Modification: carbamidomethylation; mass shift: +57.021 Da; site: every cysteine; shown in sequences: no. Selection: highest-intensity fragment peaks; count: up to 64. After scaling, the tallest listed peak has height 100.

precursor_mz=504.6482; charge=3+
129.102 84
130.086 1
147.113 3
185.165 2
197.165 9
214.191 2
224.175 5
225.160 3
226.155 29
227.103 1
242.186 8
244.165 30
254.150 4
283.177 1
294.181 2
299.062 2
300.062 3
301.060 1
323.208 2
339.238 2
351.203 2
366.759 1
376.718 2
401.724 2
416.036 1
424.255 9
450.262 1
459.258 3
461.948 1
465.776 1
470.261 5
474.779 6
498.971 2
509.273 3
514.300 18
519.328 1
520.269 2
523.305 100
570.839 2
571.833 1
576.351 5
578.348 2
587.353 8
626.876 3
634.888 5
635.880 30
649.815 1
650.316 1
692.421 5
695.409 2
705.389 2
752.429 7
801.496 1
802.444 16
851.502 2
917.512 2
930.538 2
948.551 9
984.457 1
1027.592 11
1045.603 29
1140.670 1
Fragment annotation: {"147.113": "y1+", "244.165": "y2+", "470.261": "y4+", "695.409": "y6+", "752.429": "y7+", "376.718": "y7++", "851.502": "y8+", "948.551": "y9+", "474.779": "y9++", "1045.603": "y10+", "523.305": "y10++", "587.353": "y11++", "635.880": "y12++", "424.255": "y12+++", "692.421": "y13++", "461.948": "y13+++", "242.186": "b2+", "339.238": "b3+", "634.888": "b12++", "129.102": "y1-H2O+", "130.086": "y1-NH3+", "226.155": "y2-H2O+", "930.538": "y9-H2O+", "465.776": "y9-H2O++", "1027.592": "y10-H2O+", "514.300": "y10-H2O++", "578.348": "y11-H2O++", "626.876": "y12-H2O++", "224.175": "b2-H2O+", "225.160": "b2-NH3+", "214.191": "a2+", "498.971": "precursor-NH3+++", "227.103": "PE internal", "254.150": "PVG internal", "283.177": "GPK internal", "294.181": "PPV internal", "323.208": "PKP internal", "351.203": "PPVG internal", "519.328": "PKPPV internal", "576.351": "PKPPVG internal"}
Proposed peptide: KLPKPPVGPKPEPK (prob. 0.99)
Modifications: none
Backbone bonds with an ion: 11 of 13
Precursor neutral mass: 1510.923 Da
Order not shown by the fragments: P9-K10, P11-E12

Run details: The sample was prepared from Homo sapiens. Fragmentation | HCD.